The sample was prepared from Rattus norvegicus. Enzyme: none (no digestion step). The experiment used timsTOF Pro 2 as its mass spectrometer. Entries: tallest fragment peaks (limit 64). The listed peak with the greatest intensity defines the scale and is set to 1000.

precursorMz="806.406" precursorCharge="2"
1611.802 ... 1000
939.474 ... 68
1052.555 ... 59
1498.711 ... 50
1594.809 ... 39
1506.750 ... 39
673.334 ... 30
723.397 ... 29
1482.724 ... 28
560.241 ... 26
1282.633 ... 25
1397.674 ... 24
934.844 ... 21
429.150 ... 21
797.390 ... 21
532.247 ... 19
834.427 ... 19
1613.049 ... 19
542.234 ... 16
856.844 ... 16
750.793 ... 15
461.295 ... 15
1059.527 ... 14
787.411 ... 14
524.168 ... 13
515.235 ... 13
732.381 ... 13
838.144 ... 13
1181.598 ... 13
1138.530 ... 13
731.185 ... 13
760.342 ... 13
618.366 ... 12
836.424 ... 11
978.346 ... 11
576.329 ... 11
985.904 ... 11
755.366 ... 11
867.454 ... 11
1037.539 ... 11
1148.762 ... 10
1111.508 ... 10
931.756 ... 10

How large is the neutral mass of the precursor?
The m/z less the proton mass (1.00728), all multiplied by 2, is 1610.797 Da.

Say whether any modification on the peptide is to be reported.
No reportable modification.

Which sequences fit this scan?
ITDTEISEFDVKKS 0.99

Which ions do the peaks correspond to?
461.295,y4
576.329,y5
723.397,y6
939.474,y8
1052.555,y9
1181.598,y10
1282.633,y11
1397.674,y12
1498.711,y13
560.241,b5
673.334,b6
1506.750,b13
834.427,y7-H2O
542.234,b5-H2O
797.390,p-H2O++
1611.802,p

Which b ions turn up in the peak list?
b5, b6 and b13.